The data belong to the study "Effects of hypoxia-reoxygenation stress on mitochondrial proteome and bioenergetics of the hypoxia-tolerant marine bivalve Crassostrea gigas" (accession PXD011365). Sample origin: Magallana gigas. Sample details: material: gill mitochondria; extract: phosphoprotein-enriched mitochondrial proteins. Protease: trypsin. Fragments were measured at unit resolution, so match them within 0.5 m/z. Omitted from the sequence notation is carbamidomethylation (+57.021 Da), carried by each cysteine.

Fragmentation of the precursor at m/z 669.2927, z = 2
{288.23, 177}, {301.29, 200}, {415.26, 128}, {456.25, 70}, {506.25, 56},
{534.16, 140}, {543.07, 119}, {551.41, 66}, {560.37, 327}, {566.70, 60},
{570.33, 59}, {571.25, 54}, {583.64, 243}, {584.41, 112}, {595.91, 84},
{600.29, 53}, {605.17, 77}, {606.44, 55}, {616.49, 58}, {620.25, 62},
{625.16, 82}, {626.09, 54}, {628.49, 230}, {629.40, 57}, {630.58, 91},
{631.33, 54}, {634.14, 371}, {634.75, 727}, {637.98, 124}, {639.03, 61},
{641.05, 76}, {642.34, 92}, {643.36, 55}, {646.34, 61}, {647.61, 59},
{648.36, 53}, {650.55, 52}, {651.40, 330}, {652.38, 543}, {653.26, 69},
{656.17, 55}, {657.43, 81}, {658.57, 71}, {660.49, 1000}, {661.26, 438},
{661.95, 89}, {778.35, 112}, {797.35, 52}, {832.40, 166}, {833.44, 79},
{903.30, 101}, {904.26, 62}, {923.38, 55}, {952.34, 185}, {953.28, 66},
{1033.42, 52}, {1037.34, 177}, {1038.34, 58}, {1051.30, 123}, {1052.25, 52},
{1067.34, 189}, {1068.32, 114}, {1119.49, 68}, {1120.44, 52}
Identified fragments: {"301.29": "y3 +PGK", "415.26": "y4 +N", "543.07": "y5 +Q", "832.40": "y7 +CE", "903.30": "y8 +A", "1119.49": "y10 +SE", "560.37": "y10 2+", "634.14": "y11 2+ +F", "506.25": "b5", "923.38": "b8 +CEQ", "1037.34": "b9 +N", "288.23": "b3-H2O", "648.36": "b6-H2O", "660.49": "p-H2O 2+", "833.44": "y7 iso1", "904.26": "y8 iso1", "1038.34": "b9 iso1", "1120.44": "y10 iso1"}
Suggested sequence: AFSEACEQNPGK [99%]
Monoisotopic mass: 1336.5718 Da
Precursor error: -0.7 ppm
Backbone bonds with an ion: 7 of 11